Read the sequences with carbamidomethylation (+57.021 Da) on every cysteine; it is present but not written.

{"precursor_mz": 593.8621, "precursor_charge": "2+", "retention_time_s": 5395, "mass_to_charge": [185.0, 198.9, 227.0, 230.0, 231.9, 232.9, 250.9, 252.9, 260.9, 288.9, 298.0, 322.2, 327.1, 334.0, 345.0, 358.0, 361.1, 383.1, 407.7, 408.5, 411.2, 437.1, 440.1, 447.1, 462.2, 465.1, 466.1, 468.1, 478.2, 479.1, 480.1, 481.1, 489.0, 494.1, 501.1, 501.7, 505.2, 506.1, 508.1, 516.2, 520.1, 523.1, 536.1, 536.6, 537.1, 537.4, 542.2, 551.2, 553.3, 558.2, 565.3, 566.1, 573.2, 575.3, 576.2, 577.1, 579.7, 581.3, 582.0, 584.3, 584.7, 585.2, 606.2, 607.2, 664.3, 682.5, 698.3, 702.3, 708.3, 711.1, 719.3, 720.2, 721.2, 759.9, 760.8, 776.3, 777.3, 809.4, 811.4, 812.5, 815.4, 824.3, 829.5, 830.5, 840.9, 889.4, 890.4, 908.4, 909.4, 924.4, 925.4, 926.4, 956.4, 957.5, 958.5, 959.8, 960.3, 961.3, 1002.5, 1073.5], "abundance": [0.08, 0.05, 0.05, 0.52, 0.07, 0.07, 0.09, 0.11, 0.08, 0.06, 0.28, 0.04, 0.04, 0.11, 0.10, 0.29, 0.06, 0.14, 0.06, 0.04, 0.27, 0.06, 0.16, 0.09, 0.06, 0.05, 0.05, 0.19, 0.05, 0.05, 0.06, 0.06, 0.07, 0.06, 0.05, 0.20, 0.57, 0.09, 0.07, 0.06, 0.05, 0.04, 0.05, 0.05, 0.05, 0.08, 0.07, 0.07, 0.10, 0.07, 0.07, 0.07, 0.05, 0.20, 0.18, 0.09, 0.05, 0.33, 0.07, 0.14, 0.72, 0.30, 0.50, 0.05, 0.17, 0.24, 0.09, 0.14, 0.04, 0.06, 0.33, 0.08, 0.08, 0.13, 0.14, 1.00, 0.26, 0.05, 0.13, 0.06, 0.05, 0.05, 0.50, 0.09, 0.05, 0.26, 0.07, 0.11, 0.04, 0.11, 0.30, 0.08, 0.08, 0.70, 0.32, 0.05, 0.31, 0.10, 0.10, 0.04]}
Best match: IAILGLTFKPN [99%]
Theoretical neutral mass: 1185.7121 Da
Cleavages seen: 9 of 10
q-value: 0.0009
Specificity: one end was not made by the enzyme
Fragment ions:
230.0,y2
358.0,y3
505.2,y4
606.2,y5
719.3,y6
776.3,y7
889.4,y8
1002.5,y9
501.7,y9++
1073.5,y10
537.4,y10++
185.0,b2
298.0,b3
411.2,b4
468.1,b5
581.3,b6
682.5,b7
829.5,b8
957.5,b9
702.3,y6-NH3
664.3,b7-H2O
811.4,b8-H2O
553.3,a6
584.7,prec-H2O++
506.1,y4 M+1
607.2,y5 M+1
720.2,y6 M+1
777.3,y7 M+1
812.5,b8-H2O M+1
830.5,b8 M+1
890.4,y8 M+1
958.5,b9 M+1

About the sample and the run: The biological source of the sample is Rhizobium cf. leguminosarum. Conditions of this sample: material: whole cell lysate; treatment: sulfoquinovose. The protein sample was treated with trypsin for digestion. Tandem mass spectra were obtained on LTQ Orbitrap Elite by means of CID fragmentation. Fragment tolerance: 0.5 m/z.